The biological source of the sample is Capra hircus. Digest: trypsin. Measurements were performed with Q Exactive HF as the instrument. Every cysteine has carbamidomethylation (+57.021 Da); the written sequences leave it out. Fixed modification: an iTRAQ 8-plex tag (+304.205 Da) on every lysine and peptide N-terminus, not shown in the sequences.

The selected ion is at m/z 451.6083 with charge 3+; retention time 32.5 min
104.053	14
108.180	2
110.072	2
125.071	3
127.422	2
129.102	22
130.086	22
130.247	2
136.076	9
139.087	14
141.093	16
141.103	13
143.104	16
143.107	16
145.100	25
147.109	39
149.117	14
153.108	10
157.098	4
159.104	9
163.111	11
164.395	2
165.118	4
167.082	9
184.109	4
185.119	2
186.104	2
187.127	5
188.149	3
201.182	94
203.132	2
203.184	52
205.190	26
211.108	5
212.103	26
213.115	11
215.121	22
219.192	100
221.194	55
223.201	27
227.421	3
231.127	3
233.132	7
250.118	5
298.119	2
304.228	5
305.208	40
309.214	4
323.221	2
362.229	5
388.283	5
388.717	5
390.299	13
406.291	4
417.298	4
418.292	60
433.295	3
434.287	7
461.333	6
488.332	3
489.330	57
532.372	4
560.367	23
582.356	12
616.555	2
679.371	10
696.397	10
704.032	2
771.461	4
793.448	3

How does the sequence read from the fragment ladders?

Precursor at m/z 451.6083 and 3+, hence neutral mass 1351.803 Da.

y fragments, read from the C-terminus, starting with one water and one proton (19.018):
y2 582.356: +563.338 = a gap, perhaps K(+304.21) + M
y3 696.397: +114.041 = N
y4 793.448: +97.051 = P
Last y ion to MH+: 559.36 = a gap, perhaps R + V, after taking off the terminal +304.21

b series, reading in from the N-terminus, initial value a proton (1.007):
b1 418.292: +417.285 = L/I with the terminal +304.21
b2 489.330: +71.038 = A
b3 560.367: +71.037 = A
b5 771.461: +211.094 = a gap, perhaps N + P
MH+ minus water minus the last b ion: 563.34 = a gap, perhaps K(+304.21) + M

So far the sequence reads LAAPN[563.338 Da], with masses in place of the unread parts. I and L are not distinguished.

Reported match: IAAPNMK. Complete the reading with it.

563.338 = MK(+304.21) (calculated 563.341)
The whole peptide comes to 1351.811 Da, against 1351.803 measured.

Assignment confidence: 0.98
Fragment ions:
104.053: immonium M
305.208: intact tag
388.717: y4-NH3++
390.299: a1
418.292: b1
434.287: y1-NH3
461.333: a2
489.330: b2
532.372: a3
560.367: b3
582.356: y2
679.371: y3-NH3
696.397: y3
771.461: b5
793.448: y4